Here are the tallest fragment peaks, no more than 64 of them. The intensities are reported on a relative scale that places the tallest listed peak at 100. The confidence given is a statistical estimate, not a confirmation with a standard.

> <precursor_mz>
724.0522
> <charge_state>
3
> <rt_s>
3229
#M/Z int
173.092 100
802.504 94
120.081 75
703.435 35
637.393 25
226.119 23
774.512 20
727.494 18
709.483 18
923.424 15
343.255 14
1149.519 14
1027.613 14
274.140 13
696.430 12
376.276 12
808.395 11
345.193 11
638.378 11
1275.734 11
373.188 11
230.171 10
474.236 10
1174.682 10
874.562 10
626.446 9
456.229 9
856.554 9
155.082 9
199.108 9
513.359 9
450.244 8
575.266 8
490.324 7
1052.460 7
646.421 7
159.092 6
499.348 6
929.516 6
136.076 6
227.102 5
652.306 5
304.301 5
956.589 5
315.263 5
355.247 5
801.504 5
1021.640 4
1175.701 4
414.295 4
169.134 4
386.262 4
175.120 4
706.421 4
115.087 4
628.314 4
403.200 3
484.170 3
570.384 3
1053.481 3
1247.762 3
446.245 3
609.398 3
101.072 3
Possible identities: {"[+229.1629]-IAVLTFFPEN[+0.9840]GVSDFQR": "99%"}
Precursor error: +1.8 ppm | Matched intensity: 34% | Cleavages seen: 13 of 16 | Protein match: Threonine synthase-like 1 (Thnsl1, E9PTK4) | Organism: Rattus norvegicus | Residues the ladder does not order: G11-V12, S13-D14, F15-Q16
Explained peaks:
immonium F 120.081
b(5) 727.494
b(5)-18 709.483
y(8) 923.424
b(1) 343.255
y(10) 1149.519
y(4)-18^2 274.140
y(7) 808.395
intact tag 230.171
b(6) 874.562
b(4) 626.446
b(6)-18 856.554
b(3) 513.359
y(3) 450.244
y(10)^2 575.266
y(9) 1052.460
y(5) 652.306
a(1) 315.263
b(7) 1021.640
b(2) 414.295
y(1) 175.120
immonium Q 101.072

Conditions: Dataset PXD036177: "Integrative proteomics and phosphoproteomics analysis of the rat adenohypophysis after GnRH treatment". This sample is of Rattus norvegicus origin. Recorded for this sample: material: adenohypophysis; multiplexed conditions: negative control and GnRH (gonadorelin) treated. Digestion protease: trypsin. Acquisition: HCD on Q Exactive HF.